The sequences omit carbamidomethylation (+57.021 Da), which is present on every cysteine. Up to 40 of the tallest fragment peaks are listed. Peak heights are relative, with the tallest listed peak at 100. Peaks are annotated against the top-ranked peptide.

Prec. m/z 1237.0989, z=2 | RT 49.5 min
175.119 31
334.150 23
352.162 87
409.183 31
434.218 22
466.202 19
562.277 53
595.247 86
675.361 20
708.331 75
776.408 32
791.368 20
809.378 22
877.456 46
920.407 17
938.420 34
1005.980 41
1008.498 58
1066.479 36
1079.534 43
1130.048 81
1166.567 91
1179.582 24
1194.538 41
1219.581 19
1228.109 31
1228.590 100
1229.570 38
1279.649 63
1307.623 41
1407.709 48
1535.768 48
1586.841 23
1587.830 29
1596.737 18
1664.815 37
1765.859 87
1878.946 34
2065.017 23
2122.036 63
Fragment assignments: y1 +R (175.12) | y3 +QM (434.22) | y4 +Q (562.28) | y5 +I (675.36) | y6 +T (776.41) | y7 +T (877.46) | y8 +M (1008.50) | y9 +A (1079.53) | y10 +S (1166.57) | y11 +L (1279.65) | y12 +Q (1407.71) | y13 +Q (1535.77) | y14 +E (1664.82) | y15 +T (1765.86) | y16 +I (1878.95) | y18 +GE (2065.02) | y19 +G (2122.04) | y20^2+ +H (1130.05) | y21^2+ +V (1179.58) | b3 +DVH (352.16) | b4 +G (409.18) | b5 +G (466.20) | b6 +E (595.25) | b7 +I (708.33) | b8 +T (809.38) | b9 +E (938.42) | b10 +Q (1066.48) | b11 +Q (1194.54) | b12 +L (1307.62) | b15 +SAM (1596.74) | b3-H2O (334.15) | b8-H2O (791.37) | b9-H2O (920.41) | parent-NH3^2+ (1228.59)
First choice: DVHGGEITEQQLSAMTTIQQMR
Reliability: 99%
Modified residues: none; Intensity explained: 90%; Backbone bonds with an ion: 20 of 21; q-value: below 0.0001; Protein match: Iron-regulated protein (GPY51_00955, A0A6L9JE22); Position in protein: 204-225; Species: Photorhabdus laumondii; Neutral mass: 2472.183 Da; Order not fixed by the main ion series: Q20-M21

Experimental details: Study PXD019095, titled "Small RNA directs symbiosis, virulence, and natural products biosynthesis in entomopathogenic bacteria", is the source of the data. Sample from Photorhabdus laumondii. Proteolysis was carried out with trypsin. Recorded on Q Exactive.